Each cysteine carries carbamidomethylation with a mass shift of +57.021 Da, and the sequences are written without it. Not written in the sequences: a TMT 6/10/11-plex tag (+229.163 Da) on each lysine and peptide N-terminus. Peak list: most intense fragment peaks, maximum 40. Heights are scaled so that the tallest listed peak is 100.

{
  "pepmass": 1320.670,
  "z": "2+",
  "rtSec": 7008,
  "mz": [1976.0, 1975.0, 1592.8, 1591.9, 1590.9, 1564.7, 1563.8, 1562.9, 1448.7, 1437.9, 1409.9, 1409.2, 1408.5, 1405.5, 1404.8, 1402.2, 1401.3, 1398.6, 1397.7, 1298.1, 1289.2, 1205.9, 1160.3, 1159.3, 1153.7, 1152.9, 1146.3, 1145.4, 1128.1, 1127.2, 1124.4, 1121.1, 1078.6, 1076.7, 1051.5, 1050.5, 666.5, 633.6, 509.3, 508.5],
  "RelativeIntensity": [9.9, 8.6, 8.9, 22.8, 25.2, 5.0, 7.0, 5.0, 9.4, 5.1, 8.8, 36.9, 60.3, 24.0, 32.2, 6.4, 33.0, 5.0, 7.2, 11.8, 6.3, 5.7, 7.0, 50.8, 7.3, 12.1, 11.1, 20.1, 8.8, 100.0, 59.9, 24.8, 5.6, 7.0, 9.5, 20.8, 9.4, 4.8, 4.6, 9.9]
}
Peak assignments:
  633.6 y3+
  1076.7 y7+
  1590.9 y13+
  1975.0 y17+
  1124.4 y20++
  508.5 b2+
  666.5 b4+
  1050.5 b8+
  1051.5 b8+ iso1
  1591.9 y13+ iso1
  1976.0 y17+ iso1
Candidates, best first:
* YDSAPATDGS[Formyl]GTALGWTVAWK (20%)
* YDSAPATDGSGT[Formyl]ALGWTVAWK (10%)
The doubt is over which residue is modified.
Observed mass: 2639.325 Da

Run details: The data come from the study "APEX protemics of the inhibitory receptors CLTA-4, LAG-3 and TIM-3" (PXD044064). In terms of species, the sample is from Mus musculus. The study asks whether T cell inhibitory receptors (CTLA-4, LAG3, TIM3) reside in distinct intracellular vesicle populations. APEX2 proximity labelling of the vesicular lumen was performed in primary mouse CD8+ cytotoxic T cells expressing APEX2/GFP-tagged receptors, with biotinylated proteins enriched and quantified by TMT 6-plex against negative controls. Experimental condition: strain: CL4 TCR transgenic BALB/c; material: CD8+ cytotoxic T cells; medium: IL-2 medium; extract: streptavidin pull-down of APEX2 biotinylated proteins. Cleaved with trypsin. The instrument was Orbitrap Fusion, and the fragmentation method was CID. Fragment m/z values are accurate only to about 0.5.